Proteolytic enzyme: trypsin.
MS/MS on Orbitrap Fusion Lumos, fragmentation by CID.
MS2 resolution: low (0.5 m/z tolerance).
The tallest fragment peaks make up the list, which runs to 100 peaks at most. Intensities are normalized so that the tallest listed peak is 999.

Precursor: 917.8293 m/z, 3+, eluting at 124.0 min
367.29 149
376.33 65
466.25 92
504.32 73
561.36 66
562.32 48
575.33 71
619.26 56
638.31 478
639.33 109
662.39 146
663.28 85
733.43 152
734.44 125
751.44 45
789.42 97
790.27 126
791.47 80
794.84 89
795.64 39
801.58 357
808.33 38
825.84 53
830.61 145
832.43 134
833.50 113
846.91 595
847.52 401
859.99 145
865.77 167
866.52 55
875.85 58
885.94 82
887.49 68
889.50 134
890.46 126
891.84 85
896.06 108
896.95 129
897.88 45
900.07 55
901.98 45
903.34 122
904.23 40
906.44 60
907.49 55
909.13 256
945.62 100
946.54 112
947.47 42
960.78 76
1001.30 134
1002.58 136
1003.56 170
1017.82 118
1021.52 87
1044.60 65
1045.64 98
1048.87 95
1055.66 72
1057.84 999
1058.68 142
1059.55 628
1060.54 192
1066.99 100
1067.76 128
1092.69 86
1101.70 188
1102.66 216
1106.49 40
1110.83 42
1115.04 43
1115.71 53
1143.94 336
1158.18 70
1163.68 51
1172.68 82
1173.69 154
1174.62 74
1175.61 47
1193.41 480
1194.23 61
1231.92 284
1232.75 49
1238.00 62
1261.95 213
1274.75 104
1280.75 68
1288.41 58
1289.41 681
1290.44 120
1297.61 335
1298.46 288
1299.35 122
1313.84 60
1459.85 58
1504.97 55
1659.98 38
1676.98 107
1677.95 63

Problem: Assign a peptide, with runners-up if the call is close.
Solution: [+229.1629]-HVGDLGNVAAGK[+229.1629]DGVANVSIEDR
Probability: 99%

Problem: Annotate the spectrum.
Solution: b1+ at 367.29; b5++ at 376.33; b2+ at 466.25; y5+ at 619.26; b4+ at 638.31; b4+ isotope at 639.33; b5-H2O+ at 733.43; b5+ at 751.44; b12++ at 789.42; y13++ at 794.84; b6+ at 808.33; y14++ at 830.61; y7+ at 832.43; b13++ at 846.91; b22+++ at 859.99; y8+ at 903.34; y8+ isotope at 904.23; b16++ at 960.78; y18++ at 1001.30; y9+ at 1002.58; b8-H2O+ at 1003.56; b17++ at 1017.82; b8+ at 1021.52; y19++ at 1057.84; y10+ at 1059.55; y10+ isotope at 1060.54; b18++ at 1066.99; b9+ at 1092.69; b19-H2O++ at 1101.70; b19++ at 1110.83; y20++ at 1115.04; y21++ at 1143.94; b20-H2O++ at 1158.18; b10+ at 1163.68; y22++ at 1193.41; b21++ at 1231.92; b22++ at 1289.41; y14+ at 1659.98

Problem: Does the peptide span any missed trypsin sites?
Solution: The chain stayed uncut after K12, which makes 1.

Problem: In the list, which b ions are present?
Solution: b1, b2, b4, b5, b6, b8, b9, b10, b12, b13, b16, b17, b18, b19, b21 and b22.